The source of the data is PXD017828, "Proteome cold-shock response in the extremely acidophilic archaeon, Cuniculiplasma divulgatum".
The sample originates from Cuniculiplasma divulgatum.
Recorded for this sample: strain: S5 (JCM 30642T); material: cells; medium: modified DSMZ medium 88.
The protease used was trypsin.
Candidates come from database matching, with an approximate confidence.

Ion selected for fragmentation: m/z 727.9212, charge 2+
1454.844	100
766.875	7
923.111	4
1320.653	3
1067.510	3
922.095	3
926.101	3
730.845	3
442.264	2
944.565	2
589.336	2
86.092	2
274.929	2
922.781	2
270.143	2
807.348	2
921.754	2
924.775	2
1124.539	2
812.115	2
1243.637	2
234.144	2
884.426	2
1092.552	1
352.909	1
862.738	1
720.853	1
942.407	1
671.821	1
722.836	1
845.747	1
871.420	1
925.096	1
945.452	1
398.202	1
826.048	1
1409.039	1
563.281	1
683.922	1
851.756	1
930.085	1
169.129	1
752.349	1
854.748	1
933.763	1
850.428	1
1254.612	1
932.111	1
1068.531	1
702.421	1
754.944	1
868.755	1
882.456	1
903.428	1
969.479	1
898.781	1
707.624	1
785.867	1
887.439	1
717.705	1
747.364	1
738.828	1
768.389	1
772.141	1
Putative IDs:
1. TPAQIALNWLLSK (high)
Modifications: none; Formula: C68H111N17O18; Calculated monoisotopic mass: 1453.8293 Da; Explained intensity: 53%; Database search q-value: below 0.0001; Stretches of unproven order: T1-A3, A6-L11, S12-K13
Fragment annotation: y2 234.144 | b3 270.143 | b4 398.202 | y8 944.565 | precursor 1454.844